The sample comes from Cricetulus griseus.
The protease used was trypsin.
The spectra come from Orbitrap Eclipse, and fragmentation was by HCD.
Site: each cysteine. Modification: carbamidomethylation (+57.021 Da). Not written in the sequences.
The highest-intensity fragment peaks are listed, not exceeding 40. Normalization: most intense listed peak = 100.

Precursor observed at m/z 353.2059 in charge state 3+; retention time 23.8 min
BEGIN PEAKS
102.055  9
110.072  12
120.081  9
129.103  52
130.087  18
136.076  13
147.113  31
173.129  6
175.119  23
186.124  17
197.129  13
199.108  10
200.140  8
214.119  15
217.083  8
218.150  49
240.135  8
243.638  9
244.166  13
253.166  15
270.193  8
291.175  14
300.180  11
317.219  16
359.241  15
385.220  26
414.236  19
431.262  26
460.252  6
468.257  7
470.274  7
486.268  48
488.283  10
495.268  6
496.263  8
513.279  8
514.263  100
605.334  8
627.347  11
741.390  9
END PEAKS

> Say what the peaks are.
y1: 147.113
y2: 218.150
y3: 317.219
y4: 431.262
b2: 270.193
b3: 385.220
b4: 514.263
b5: 627.347
b6: 741.390
y1-H2O: 129.103
y1-NH3: 130.087
y2-H2O: 200.140
y4-NH3: 414.236
b2-NH3: 253.166
a4: 486.268
NV-CO internal: 186.124
NV internal: 214.119
immonium E: 102.055

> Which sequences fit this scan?
LRDEINVAK
Match confidence: 99%

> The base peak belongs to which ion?
The signal at m/z 514.263 is annotated b4: the first 4 residues (LRDE), charge 1+.

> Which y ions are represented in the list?
y1, y2, y3 and y4.

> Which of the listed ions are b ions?
b2, b3, b4, b5 and b6.

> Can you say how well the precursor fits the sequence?
The error is +2.9 ppm, given a calculated m/z of 353.2049.